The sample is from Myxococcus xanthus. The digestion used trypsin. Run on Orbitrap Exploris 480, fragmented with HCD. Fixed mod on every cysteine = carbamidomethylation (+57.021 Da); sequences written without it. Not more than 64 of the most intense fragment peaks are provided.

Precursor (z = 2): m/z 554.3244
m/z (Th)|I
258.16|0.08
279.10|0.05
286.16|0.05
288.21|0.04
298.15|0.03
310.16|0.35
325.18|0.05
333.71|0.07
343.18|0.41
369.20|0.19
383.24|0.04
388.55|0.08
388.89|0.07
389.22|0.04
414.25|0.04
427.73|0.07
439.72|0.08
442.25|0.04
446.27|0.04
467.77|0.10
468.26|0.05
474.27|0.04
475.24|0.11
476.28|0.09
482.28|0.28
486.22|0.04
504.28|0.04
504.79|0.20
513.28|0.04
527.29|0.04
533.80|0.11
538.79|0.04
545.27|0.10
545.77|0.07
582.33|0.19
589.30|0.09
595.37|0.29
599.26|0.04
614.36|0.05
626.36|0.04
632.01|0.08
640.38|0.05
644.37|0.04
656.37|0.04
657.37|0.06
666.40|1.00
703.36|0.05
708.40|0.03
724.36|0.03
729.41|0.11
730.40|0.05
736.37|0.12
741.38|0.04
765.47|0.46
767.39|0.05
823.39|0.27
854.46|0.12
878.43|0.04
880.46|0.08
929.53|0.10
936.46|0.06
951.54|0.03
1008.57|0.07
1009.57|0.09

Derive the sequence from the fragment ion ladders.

Precursor (2+) at m/z 554.3244: neutral mass 1106.634 Da.

Beginning at water plus a proton (19.018), read the y ions from the C-terminus:
y? 369.20: +350.18 = an unread stretch
y? 482.28: +113.08 = L/I
y? 595.37: +113.09 = L/I
y? 666.40: +71.03 = A
y? 765.47: +99.07 = V
y? 951.54: +186.07 = W
y? 1008.57: +57.03 = G
Remaining mass between the last y ion and MH+: 99.07 = V

b-ion series, N-terminus onward, starting at 1.007 (a proton):
b? 343.18: +342.17 = possibly R + W (order not shown)
b? 513.28: +170.10 = possibly A + V, or G + L/I (order not shown)
b? 626.36: +113.08 = L/I

Putting the steps together: VGWVALL[350.18]. This is not a full sequence. L = Leu or Ile.

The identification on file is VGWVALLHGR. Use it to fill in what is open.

350.18 Da is HGR, whose residues add up to 350.181.
Total: 1106.635 Da calculated, 1106.634 Da from the precursor.

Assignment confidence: confident
Peak annotations: 369.20 is y3 | 482.28 is y4 | 595.37 is y5 | 666.40 is y6 | 333.71 is y6++ | 765.47 is y7 | 383.24 is y7++ | 951.54 is y8 | 476.28 is y8++ | 1008.57 is y9 | 504.79 is y9++ | 343.18 is b3 | 513.28 is b5 | 626.36 is b6 | 467.77 is y8-NH3++ | 258.16 is int(WV-CO) | 286.16 is int(WV)